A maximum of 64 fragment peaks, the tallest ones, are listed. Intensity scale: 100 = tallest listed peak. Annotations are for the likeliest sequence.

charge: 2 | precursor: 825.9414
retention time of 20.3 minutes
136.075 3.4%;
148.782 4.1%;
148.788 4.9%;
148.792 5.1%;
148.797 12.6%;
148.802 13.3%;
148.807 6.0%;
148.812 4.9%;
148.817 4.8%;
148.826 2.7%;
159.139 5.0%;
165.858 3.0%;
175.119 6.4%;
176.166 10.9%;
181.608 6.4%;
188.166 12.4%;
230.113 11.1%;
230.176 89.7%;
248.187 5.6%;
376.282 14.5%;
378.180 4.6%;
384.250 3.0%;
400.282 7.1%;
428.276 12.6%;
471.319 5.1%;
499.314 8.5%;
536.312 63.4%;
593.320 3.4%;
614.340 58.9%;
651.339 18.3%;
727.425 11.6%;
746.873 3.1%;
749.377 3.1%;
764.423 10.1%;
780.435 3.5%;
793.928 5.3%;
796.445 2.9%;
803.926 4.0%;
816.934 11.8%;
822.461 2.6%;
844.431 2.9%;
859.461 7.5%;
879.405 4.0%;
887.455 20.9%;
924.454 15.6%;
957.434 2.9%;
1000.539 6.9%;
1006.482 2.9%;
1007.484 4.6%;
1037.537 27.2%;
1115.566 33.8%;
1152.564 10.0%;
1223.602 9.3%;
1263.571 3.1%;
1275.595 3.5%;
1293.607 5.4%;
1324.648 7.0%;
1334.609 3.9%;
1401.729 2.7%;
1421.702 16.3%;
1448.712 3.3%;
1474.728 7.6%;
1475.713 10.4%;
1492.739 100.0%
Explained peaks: {"y1 +K(tmt)": 376.282, "y2 +C(cam)": 536.312, "y3 +D": 651.339, "y4 +I": 764.423, "y5 +C(cam)": 924.454, "y6 +L": 1037.537, "y7 +D": 1152.564, "y8 +A": 1223.602, "y9 +T": 1324.648, "b2 +(tmt)-PT": 428.276, "b3 +A": 499.314, "b4 +D": 614.340, "b5 +L": 727.425, "b6 +C(cam)": 887.455, "b7 +I": 1000.539, "b8 +D": 1115.566, "b9 +C(cam)": 1275.595, "a2": 400.282, "a3": 471.319, "a6": 859.461, "precursor-H2O++": 816.934}
Rank 1: (tmt)-PTADLC(cam)IDC(cam)K(tmt), probability 99%
Elemental formula: C64[13C]8H121N15[15N]2O22S2; Precursor error: +9.7 ppm; Organism: Escherichia coli; Order not fixed by the main ion series: none

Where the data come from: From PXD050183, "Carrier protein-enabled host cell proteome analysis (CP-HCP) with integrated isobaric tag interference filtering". Sample species: Escherichia coli. Sample details: strain: DH5-alpha; material: cell lysate digest; medium: LB broth. Protein cleavage by trypsin. Precursors were fragmented using HCD; instrument: Orbitrap Fusion.